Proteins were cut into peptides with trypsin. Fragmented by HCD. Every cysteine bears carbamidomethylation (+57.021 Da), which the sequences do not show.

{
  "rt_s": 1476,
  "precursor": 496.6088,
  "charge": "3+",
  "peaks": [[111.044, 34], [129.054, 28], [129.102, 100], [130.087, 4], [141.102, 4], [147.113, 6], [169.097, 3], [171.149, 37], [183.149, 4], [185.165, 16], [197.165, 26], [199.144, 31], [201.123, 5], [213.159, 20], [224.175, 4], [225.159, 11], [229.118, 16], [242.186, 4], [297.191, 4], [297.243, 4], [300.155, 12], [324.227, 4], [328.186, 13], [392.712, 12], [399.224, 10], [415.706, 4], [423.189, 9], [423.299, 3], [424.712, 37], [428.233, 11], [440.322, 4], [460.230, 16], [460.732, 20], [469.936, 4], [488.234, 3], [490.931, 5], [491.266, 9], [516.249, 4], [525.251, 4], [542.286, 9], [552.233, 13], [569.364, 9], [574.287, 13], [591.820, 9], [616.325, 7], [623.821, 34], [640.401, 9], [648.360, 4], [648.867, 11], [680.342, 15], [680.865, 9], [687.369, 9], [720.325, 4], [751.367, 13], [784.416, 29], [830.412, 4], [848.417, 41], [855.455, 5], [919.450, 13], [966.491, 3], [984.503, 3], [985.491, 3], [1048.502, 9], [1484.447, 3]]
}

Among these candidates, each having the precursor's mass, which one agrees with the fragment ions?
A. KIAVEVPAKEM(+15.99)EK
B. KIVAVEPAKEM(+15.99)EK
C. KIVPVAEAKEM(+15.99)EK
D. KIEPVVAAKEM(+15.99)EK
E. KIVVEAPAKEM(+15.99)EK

The answer is KIVVEAPAKEM(+15.99)EK, option E. In terms of matched b and y ions, the counts are 9 for A, 10 for B, 7 for C, 6 for D and 15 for E.

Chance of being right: 0.99
Assigned peaks:
ion	m/z
y1-H2O	129.10
y1-NH3	130.09
y1	147.11
b2-H2O	224.18
b2-NH3	225.16
b2	242.19
internal-PAK	297.19
internal-VEA	300.16
b3-NH3	324.23
internal-VVE	328.19
y7-CH4SO++	392.71
internal-VVEA	399.22
y7-H2O++	415.71
y3	423.19
b4-NH3	423.30
y7++	424.71
y8-CH4SO++	428.23
b4	440.32
y8++	460.23
y4-CH4SO	488.23
precursor-NH3+++	490.93
y10-CH4SO++	542.29
y4	552.23
b5	569.36
y10++	574.29
y11-CH4SO++	591.82
y5-CH4SO	616.33
y11++	623.82
b6	640.40
y6-CH4SO	687.37
y6	751.37
y7-CH4SO	784.42
y7-H2O	830.41
y7	848.42
y8-CH4SO	855.46
y8	919.45
y9-CH4SO	984.50
y9	1048.50